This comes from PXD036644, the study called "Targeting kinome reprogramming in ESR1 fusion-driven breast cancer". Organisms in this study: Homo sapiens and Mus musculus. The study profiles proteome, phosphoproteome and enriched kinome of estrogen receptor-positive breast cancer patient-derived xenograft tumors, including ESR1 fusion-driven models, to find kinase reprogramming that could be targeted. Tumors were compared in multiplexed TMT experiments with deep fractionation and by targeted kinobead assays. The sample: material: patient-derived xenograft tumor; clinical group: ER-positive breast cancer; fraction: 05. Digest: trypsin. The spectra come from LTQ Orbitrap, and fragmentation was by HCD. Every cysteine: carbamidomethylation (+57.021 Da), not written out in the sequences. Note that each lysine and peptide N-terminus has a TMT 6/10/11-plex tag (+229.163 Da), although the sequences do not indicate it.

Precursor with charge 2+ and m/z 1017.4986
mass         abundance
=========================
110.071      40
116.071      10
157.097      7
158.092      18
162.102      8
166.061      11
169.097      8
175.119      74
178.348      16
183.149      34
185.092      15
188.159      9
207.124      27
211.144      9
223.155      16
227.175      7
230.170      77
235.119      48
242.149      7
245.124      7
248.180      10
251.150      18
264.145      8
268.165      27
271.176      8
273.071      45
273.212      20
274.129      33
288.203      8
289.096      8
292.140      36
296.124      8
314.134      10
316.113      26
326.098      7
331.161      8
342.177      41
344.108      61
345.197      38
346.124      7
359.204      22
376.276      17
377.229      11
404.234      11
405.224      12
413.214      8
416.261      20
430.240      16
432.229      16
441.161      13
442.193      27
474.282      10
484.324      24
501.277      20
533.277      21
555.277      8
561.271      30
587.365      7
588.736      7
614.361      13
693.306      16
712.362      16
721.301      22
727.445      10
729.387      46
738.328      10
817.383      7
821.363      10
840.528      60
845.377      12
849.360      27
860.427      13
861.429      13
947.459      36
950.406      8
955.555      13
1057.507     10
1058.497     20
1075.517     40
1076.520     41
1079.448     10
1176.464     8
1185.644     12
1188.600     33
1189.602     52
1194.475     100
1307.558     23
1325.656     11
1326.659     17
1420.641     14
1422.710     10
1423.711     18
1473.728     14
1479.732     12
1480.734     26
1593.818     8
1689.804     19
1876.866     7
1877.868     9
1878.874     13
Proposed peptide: DSECQTEDILIAAPSR
Confidence: firm
Other candidates: n/a
Theoretical neutral mass: 2032.9938 Da
Mass error: -5.5 ppm
Bonds covered: 14 of 15
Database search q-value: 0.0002
Observed mass: 2032.983 Da
Peak labels:
ion	m/z
y1	175.12
y3	359.20
y4	430.24
y5	501.28
y6	614.36
y7	727.45
y8	840.53
y9	955.56
y11	1185.64
y13	1473.73
y15	1689.80
b1	345.20
b2	432.23
b3	561.27
b4	721.30
b5	849.36
b6	950.41
b7	1079.45
b8	1194.48
b9	1307.56
b10	1420.64
y1-NH3	158.09
y2-NH3	245.12
y3-NH3	342.18
y4-NH3	413.21
b8-H2O	1176.46
a2	404.23
a3	533.28
a4	693.31
a5	821.36
int. TED	346.12
cleaved tag	230.17